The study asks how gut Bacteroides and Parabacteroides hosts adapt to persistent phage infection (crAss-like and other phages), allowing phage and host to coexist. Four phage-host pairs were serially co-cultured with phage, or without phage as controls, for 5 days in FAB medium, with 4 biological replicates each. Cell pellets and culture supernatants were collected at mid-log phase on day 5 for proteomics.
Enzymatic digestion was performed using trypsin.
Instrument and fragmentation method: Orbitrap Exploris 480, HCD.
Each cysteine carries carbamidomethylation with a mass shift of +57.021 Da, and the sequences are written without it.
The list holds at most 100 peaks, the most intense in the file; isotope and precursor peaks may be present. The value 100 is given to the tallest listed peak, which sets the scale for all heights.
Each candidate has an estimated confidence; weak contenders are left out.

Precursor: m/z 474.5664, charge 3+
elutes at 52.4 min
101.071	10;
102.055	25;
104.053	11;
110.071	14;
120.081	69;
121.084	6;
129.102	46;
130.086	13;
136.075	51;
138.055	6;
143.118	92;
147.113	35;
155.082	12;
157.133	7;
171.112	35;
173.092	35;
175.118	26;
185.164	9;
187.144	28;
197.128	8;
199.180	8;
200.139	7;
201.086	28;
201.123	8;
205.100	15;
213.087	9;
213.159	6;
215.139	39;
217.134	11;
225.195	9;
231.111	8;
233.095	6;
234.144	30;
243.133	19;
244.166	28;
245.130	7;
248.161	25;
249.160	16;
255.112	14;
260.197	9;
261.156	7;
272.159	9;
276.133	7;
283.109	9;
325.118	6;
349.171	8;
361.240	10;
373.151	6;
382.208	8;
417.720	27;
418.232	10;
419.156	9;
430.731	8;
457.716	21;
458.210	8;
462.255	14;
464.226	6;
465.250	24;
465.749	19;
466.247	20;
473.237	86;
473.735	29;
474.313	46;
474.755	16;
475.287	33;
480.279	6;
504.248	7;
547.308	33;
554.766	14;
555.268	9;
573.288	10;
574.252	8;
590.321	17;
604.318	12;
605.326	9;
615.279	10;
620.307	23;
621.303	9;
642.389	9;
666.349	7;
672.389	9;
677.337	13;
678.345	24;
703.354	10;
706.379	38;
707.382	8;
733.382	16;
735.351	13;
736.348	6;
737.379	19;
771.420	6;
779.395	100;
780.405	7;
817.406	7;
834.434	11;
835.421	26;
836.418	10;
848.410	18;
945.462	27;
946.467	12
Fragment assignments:
102.055  imm E
136.075  imm Y
173.092  a2+
175.118  y1+
201.086  b2+
464.226  y8-H2O++
554.766  y9++
555.268  y9++ isotope
733.382  y6+
848.410  y7+
945.462  y8+
946.467  y8+ isotope
Best hit: AELYPDLSDKDR
Confidence: 99%
Formula: C61H96N16O23; Monoisotopic mass: 1420.6834 Da; Error: -4.3 ppm; Share of listed intensity explained: 14%; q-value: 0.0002; Measured neutral mass: 1420.677 Da
Looks chimeric with: AVTMADITK (2+), giving y1+ 147.113, b2+ 171.112, y2+ 248.161, b3+ 272.159, y5+ 547.308, y6+ 678.345, y7+ 779.395